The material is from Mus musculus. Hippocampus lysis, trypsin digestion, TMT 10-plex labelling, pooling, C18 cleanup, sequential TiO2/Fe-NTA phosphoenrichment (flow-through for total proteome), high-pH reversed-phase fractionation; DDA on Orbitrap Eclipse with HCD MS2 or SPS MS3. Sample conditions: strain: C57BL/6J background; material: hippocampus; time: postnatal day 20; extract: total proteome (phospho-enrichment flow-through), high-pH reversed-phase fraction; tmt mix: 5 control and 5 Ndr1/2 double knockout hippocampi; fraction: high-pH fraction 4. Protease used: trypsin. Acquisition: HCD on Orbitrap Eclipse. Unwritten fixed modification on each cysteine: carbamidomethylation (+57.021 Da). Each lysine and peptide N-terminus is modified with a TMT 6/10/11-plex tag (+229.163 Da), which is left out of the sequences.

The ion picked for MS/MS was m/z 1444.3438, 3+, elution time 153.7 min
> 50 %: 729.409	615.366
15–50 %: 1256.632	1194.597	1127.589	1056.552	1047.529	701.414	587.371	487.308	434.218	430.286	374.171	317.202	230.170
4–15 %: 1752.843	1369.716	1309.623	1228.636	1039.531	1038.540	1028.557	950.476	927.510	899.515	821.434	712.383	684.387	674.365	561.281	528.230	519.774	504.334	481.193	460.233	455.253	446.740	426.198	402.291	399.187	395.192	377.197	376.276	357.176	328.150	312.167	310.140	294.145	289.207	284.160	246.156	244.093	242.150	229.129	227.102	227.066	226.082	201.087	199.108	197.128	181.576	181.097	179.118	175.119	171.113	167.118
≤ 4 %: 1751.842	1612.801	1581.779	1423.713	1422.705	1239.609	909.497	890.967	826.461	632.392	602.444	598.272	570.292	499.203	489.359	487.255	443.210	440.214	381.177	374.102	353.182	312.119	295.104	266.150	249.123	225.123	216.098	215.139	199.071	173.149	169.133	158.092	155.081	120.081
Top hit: SLGQNPTEAELQDM[Oxidation]INEVDADGNGTIDFPEFLTM[Oxidation]MAR (very likely)
Elemental formula: C180[13C]4H289N46[15N]O67S3 | Error: +4.1 ppm | Order not shown by the fragments: Q12-D13, M14-M34
Fragment matches:
120.081,imm F
158.092,y_1-17
171.113,int(LG)
175.119,y_1
181.097,int(PT-18)
197.128,int(TI-18)
199.108,int(PT)
201.087,int(EA)
215.139,int(TI)
216.098,int(QD-28)
227.102,int(PE)
229.129,y_2-17
230.170,cleaved tag
242.150,int(LQ)
244.093,int(QD)
246.156,y_2
289.207,a_1
310.140,int(PTE-18)
317.202,b_1
328.150,int(PTE)
357.176,int(LQD)
374.171,int(FPE)
377.197,y_3
399.187,int(PTEA)
402.291,a_2
430.286,b_2
434.218,y_7-18^2
460.233,y_4-64
487.255,int(PEFL)
487.308,b_3
528.230,int(PTEAE)
561.281,y_5-64
587.371,a_4
615.366,b_4
674.365,y_6-64
701.414,a_5
712.383,b_5-17
729.409,b_5
821.434,y_7-64
826.461,b_6
899.515,a_7
909.497,b_7-18
927.510,b_7
950.476,y_8-64
1028.557,a_8
1038.540,b_8-18
1039.531,b_8-17
1047.529,y_9-64
1056.552,b_8
1127.589,b_9
1194.597,y_10-64
1228.636,a_10
1239.609,b_10-17
1256.632,b_10
1309.623,y_11-64
1369.716,b_11
1422.705,y_12-64
1423.713,y_12-64+i
1612.801,b_13
1751.842,y_16-64
1752.843,y_16-64+i